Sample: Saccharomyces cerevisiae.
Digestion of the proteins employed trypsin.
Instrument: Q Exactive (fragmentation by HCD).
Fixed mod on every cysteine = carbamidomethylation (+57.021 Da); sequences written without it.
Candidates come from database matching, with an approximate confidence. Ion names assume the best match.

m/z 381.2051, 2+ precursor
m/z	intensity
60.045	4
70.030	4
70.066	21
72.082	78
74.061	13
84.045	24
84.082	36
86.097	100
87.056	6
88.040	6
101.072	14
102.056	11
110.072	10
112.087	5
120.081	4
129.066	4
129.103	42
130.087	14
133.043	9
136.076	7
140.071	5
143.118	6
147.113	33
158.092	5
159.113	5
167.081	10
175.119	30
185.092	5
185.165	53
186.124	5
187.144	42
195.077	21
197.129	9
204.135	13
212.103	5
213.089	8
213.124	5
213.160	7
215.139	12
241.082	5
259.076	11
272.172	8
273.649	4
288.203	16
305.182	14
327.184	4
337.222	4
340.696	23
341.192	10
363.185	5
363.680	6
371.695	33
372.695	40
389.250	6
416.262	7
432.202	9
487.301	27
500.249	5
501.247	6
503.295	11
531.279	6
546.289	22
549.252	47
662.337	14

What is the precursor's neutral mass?
Neutral mass: 760.396 Da; formula: (m/z − 1.00728) × 2.

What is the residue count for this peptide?
7 residues long.

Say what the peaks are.
y1 = 147.113 | y2 = 204.135 | y3 = 305.182 | y5 = 549.252 | y6 = 662.337 | b2 = 213.160 | y1-H2O = 129.103 | y1-NH3 = 130.087 | y2-H2O = 186.124 | a2 = 185.165 | precursor-NH3++ = 372.695 | imm. V = 72.082 | imm. T = 74.061 | imm. E-H2O = 84.045 | imm. K-NH3 = 84.082 | imm. L/I = 86.097 | imm. D = 88.040 | imm. E = 102.056

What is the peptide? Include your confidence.
VIDETGK (prob. 0.99)